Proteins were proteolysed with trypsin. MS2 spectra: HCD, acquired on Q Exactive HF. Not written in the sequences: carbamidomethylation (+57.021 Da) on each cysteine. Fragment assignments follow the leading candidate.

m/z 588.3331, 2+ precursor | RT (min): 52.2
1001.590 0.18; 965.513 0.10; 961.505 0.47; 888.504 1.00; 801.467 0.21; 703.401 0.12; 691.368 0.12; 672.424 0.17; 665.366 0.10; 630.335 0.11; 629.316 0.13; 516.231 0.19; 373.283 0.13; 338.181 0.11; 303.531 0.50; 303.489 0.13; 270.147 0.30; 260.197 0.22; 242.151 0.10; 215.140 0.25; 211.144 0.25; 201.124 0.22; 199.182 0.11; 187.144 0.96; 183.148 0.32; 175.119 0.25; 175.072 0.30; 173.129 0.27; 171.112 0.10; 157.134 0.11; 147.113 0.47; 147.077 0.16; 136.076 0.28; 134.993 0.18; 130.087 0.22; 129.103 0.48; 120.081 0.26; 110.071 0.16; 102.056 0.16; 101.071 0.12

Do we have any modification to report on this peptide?
Modifications to report: none.

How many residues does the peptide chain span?
The peptide has 11 residues.

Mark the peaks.
y1 +K	147.113
y2 +I	260.197
y3 +I	373.283
y6 +DLA	672.424
y7 +E	801.467
y8 +S	888.504
y9 +I	1001.590
b2 +SS	175.072
y1-H2O	129.103
y1-NH3	130.087
b3-H2O	270.147
a2	147.077
immonium E	102.056

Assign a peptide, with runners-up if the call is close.
  SSISEDLAIIK	0.99

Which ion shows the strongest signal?
The ion y8 gives the peak at m/z 888.504; it corresponds to the last 8 residues (SEDLAIIK), charge 1+.

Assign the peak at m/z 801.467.
m/z 801.467 is y7: the last 7 residues (EDLAIIK), charge 1+.

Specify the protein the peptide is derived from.
Purine operon repressor PurR (DFP98_12276, A0A3D9IRY1, Cohnella phaseoli), residues 39 to 49 (other genes whose proteins hold it: 1).